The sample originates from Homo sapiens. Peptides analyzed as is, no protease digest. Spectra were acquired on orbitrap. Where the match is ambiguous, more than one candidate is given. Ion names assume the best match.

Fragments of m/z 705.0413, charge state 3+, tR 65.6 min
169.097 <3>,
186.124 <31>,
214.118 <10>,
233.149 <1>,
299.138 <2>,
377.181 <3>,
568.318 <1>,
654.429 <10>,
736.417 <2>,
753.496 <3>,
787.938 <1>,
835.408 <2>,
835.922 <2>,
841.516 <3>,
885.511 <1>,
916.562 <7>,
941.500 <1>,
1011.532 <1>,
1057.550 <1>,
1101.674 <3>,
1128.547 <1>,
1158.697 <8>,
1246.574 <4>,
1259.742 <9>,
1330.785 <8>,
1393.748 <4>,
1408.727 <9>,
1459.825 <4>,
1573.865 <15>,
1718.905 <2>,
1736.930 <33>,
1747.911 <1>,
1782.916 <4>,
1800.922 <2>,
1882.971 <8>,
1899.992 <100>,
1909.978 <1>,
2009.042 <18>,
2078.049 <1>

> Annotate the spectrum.
186.124 (a2+), 214.118 (b2+), 377.181 (b3+), 654.429 (y6+), 753.496 (y7+), 916.562 (y8+), 941.500 (y17-H2O++), 1101.674 (y10+), 1158.697 (y11+), 1259.742 (y12+), 1330.785 (y13+), 1459.825 (y14+), 1573.865 (y15+), 1718.905 (y16-H2O+), 1736.930 (y16+), 1899.992 (y17+)

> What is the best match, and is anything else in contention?
NVYYNEATGGKYVPRAVLV
Estimated confidence: 0.99

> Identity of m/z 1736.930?
m/z 1736.930 is labelled y16+, which refers to the last 16 residues (YNEATGGKYVPRAVLV), charge 1+.

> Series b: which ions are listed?
b2 and b3.

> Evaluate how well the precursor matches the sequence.
Taking 705.0407 as the calculated m/z, the error equals +0.8 ppm.